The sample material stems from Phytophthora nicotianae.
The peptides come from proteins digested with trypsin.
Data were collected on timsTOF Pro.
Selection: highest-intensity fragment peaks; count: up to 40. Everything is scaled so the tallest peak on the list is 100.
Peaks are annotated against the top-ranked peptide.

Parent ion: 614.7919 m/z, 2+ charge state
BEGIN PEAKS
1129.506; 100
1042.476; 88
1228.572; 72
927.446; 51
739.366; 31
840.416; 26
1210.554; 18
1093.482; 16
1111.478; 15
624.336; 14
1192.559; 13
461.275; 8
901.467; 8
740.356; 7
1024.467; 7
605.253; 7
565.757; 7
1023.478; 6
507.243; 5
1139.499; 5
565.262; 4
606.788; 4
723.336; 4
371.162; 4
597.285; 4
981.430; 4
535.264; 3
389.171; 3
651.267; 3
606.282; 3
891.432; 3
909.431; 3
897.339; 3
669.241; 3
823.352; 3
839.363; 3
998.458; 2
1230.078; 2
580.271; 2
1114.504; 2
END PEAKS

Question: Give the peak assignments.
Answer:
* 461.275 = y4
* 624.336 = y5 +Y
* 739.366 = y6 +D
* 840.416 = y7 +T
* 927.446 = y8 +S
* 1042.476 = y9 +D
* 1129.506 = y10 +S
* 565.262 = y10^2
* 389.171 = b4
* 605.253 = b6 +TD
* 909.431 = y8-18
* 1024.467 = y9-18
* 371.162 = b4-18
* 606.282 = prec-17^2
* 1228.572 = prec

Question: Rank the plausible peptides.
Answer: VSDSTDYSLNK
Probability correct: 99%

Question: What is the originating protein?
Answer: Uncharacterized protein (AM587_10008044, A0A0W8BV22), residues 470 to 480; the same sequence is also encoded elsewhere (other genes: 4).

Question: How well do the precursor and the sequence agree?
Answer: The mass error is +6.0 ppm, as the calculated m/z is 614.7882.

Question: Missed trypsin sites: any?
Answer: The peptide contains none.

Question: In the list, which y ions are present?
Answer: y4, y5, y6, y7, y8, y9 and y10.